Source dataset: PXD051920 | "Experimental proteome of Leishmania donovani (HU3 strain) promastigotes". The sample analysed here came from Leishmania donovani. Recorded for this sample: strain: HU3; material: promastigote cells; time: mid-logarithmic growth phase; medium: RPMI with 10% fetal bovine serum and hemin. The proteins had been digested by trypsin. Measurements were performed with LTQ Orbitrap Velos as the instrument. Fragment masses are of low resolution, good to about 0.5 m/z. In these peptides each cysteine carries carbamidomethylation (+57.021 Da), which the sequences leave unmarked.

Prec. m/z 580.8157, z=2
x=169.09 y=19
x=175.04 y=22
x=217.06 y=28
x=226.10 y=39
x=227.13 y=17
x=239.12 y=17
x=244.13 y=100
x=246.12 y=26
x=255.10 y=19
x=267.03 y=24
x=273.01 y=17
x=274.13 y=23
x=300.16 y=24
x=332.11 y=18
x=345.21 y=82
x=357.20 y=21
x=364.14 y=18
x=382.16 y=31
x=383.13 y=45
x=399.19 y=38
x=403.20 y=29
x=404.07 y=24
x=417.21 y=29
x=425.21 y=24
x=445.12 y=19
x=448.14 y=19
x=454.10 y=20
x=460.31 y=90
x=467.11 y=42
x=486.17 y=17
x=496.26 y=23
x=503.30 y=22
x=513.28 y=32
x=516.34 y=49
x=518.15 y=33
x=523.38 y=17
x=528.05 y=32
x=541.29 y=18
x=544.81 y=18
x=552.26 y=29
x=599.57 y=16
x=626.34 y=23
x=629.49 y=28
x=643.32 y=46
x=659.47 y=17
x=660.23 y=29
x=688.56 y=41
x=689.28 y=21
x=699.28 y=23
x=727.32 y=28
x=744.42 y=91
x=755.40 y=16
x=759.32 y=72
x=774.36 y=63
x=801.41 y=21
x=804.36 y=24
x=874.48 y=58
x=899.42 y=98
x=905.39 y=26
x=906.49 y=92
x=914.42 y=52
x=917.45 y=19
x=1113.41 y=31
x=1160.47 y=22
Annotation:
ion	m/z
y2+	244.13
y3+	357.20
y6+	643.32
y7+	744.42
y10++	516.34
b2+	217.06
b4+	417.21
b5+	518.15
b8+	804.36
b9+	917.45
y2-H2O+	226.10
y6-NH3+	626.34
y7-NH3+	727.32
b3-H2O+	300.16
b4-H2O+	399.19
b9-H2O+	899.42
Putative peptide: (+42.01)-SSTVTGQTIPK (prob. 99%)
Backbone bonds with an ion: 6 of 10 | Protein match: Mitochondrial pyruvate carrier (CGC20_38170, A0A3S7WT79) | Residues: 2-12 | Residues whose order the peaks leave open: T3-V4, G6-T8, P10-K11